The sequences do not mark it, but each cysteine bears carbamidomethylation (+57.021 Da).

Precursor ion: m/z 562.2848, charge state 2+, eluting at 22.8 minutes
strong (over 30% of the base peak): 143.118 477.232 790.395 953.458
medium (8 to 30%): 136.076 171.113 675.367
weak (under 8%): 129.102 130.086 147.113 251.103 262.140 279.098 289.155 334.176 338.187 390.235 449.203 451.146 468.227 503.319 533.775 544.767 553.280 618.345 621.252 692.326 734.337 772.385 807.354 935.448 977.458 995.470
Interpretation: GIYDGDLKDK (prob. 0.99)
Modified residues: none
Elemental formula: C49H78N12O18
Precursor mass error: -0.6 ppm
Explained intensity: 97%
Bond coverage: 9 of 9
Observed mass: 1122.555 Da
What each peak is: 129.102: y_1-H2O, 130.086: y_1-NH3, 136.076: imm. Y, 143.118: a_2, 147.113: y_1, 171.113: b_2, 251.103: int. YD-CO, 262.140: y_2, 279.098: int. YD, 334.176: b_3, 338.187: y_6++, 390.235: y_3, 449.203: b_4, 451.146: int. YDGD, 468.227: y_8-H2O++, 477.232: y_8++, 503.319: y_4, 533.775: y_9++, 553.280: precursor-H2O++, 618.345: y_5, 621.252: b_6, 675.367: y_6, 734.337: b_7, 772.385: y_7-H2O, 790.395: y_7, 935.448: y_8-H2O, 953.458: y_8, 977.458: b_9

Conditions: The peptide ions were fragmented by HCD. No biological sample was used; the peptides were synthesised.